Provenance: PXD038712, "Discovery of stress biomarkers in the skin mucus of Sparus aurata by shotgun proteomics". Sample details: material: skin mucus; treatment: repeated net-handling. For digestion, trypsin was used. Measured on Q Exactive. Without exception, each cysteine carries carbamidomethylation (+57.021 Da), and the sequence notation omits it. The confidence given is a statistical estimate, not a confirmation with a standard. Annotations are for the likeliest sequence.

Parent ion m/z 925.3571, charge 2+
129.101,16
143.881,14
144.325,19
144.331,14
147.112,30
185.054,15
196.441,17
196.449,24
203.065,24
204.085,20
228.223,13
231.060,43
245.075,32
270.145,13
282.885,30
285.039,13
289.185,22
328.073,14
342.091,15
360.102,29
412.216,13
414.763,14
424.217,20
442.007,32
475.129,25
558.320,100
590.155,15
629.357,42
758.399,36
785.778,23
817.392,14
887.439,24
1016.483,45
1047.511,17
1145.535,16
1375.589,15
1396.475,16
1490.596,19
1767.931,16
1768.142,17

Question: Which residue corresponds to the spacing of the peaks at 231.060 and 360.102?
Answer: With a residue mass of 129.043, glutamate (E) matches the gap of 129.042.

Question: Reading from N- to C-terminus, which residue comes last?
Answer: Lysine [K].

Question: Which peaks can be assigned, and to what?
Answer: 147.112 y1, 289.185 y3, 558.320 y6, 629.357 y7, 758.399 y8, 887.439 y9, 1016.483 y10, 1145.535 y11, 1375.589 y13, 1490.596 y14, 231.060 b2, 360.102 b3, 475.129 b4, 590.155 b5, 129.101 y1-H2O, 342.091 b3-H2O, 203.065 a2, 245.075 DE internal, 270.145 PAT internal, 412.216 PATAA internal

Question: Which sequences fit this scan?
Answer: DDEDDDEEEEAPATAAK
Match confidence: high, 99%

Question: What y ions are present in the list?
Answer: y1, y3, y6, y7, y8, y9, y10, y11, y13 and y14.

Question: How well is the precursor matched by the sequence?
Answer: Taking 925.3583 as the calculated m/z, the error equals -1.3 ppm.

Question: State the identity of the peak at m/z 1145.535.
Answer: What appears at m/z 1145.535 is y11, namely the last 11 residues (EEEEAPATAAK), charge 1+.

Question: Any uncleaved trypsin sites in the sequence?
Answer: Count: 0.